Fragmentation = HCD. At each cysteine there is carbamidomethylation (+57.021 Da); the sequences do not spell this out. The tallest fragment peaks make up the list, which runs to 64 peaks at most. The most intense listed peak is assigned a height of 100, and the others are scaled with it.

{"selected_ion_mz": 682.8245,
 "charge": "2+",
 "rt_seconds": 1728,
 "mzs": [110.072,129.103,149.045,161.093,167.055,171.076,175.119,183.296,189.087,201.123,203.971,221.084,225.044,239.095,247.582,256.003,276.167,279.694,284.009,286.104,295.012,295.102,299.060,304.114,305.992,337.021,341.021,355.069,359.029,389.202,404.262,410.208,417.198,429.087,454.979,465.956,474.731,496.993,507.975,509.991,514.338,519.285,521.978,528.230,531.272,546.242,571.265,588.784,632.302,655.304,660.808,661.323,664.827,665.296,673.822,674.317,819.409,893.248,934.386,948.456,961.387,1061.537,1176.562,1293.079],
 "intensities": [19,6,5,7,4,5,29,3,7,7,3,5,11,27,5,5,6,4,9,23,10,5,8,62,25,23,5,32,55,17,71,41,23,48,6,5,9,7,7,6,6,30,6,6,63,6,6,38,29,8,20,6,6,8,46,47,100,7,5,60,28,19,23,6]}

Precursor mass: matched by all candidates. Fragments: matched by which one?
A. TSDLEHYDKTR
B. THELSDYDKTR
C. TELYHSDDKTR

A fits best.

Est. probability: 0.99
Fragment annotation:
immonium H: 110.07
a2+: 161.09
b2-H2O+: 171.08
y1+: 175.12
b2+: 189.09
y2+: 276.17
b3-H2O+: 286.10
b3+: 304.11
a4+: 389.20
y3+: 404.26
y6++: 410.21
b4+: 417.20
y7++: 474.73
y4+: 519.29
b5-H2O+: 528.23
y8++: 531.27
b5+: 546.24
y9++: 588.78
y10++: 632.30
b6-H2O+: 665.30
prec-H2O++: 673.82
prec-NH3++: 674.32
y6+: 819.41
y7+: 948.46
b8+: 961.39
y8+: 1061.54
y9+: 1176.56